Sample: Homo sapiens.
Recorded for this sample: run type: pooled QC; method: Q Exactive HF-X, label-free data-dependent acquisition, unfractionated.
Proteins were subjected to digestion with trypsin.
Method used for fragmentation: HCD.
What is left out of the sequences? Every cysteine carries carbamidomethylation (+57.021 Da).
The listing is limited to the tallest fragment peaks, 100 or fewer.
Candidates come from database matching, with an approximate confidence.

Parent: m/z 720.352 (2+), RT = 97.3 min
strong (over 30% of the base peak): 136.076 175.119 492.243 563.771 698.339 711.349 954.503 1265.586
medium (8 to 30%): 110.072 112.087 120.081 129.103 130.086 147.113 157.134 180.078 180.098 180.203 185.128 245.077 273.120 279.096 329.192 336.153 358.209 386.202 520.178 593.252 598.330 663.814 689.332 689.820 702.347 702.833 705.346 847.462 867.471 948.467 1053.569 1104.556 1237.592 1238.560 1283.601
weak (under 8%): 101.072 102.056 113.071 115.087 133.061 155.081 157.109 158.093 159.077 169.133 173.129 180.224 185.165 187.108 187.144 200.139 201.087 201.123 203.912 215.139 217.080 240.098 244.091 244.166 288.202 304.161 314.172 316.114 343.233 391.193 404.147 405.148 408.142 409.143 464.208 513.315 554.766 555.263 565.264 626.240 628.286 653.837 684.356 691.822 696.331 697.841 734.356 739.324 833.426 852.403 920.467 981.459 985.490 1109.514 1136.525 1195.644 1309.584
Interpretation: LAEQELIETSER and a sodium ion in place of a proton (+21.982 Da), position not fixed by the fragments
Estimated confidence: highly likely
Next best: nothing close
Measured neutral mass: 1438.689 Da
Explained peaks: 101.072 imm(Q) | 102.056 imm(E) | 112.087 imm(R-NH3) | 157.109 y1-H2O | 157.134 a2 | 158.093 y1-NH3 | 175.119 y1 | 185.128 b2 | 304.161 y2 | 336.153 b3 | 391.193 y3 | 464.208 b4 | 492.243 y4 | 593.252 b5 | 628.286 y10++ | 663.814 y11++ | 711.349 p-H2O++ | 734.356 y6 | 847.462 y7 | 920.467 a8 | 948.467 b8 | 1104.556 y9 | 1136.525 b10 | 1237.592 a11 | 1238.560 y10-NH3 | 1265.586 b11 | 1309.584 y11-NH3